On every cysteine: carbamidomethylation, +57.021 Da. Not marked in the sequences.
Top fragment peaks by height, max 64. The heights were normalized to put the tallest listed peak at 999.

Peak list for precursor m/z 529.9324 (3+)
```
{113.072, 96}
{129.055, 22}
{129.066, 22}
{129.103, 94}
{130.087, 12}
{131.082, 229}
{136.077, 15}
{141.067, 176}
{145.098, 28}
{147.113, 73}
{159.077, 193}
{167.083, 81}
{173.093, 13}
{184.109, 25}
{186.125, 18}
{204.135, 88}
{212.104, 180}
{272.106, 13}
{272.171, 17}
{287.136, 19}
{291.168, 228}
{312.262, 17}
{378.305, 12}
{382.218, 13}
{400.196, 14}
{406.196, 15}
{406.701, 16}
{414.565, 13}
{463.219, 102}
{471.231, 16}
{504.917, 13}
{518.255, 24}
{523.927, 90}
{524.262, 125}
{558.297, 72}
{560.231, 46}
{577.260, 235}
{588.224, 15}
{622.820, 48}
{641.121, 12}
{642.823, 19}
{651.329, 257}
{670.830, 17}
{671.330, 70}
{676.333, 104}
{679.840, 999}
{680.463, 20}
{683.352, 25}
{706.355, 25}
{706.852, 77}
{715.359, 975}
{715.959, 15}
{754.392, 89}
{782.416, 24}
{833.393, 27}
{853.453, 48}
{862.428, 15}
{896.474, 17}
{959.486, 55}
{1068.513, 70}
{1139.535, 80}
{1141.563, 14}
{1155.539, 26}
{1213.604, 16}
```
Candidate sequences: {"GTAGGERPSVVNGDSGK": "99%"}
Modifications: none | Elemental formula: C63H106N22O26 | Precursor error: +6.6 ppm | Backbone bonds with an ion: 14 of 16 | Protein match: tRNA-splicing endonuclease subunit Sen2 (TSEN2, Q8NCE0)
Assignments: 129.066 internal AG | 129.103 y1-H2O | 130.087 y1-NH3 | 131.082 a2 | 141.067 b2-H2O | 145.098 internal TA-CO | 147.113 y1 | 159.077 b2 | 173.093 internal TA | 186.125 y2-H2O | 204.135 y2 | 212.104 b3-H2O | 287.136 b4 | 291.168 y3 | 400.196 internal GGER | 406.196 y4 | 463.219 y5 | 523.927 p-H2O(3+) | 524.262 p-NH3(3+) | 558.297 y11(2+) | 560.231 y6-NH3 | 577.260 y6 | 622.820 y12(2+) | 651.329 y13(2+) | 670.830 y14-H2O(2+) | 671.330 y14-NH3(2+) | 676.333 y7 | 679.840 y14(2+) | 706.355 y15-H2O(2+) | 706.852 y15-NH3(2+) | 715.359 y15(2+) | 862.428 y9 | 959.486 y10

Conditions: The sample was obtained from Homo sapiens. Acquired with HCD fragmentation.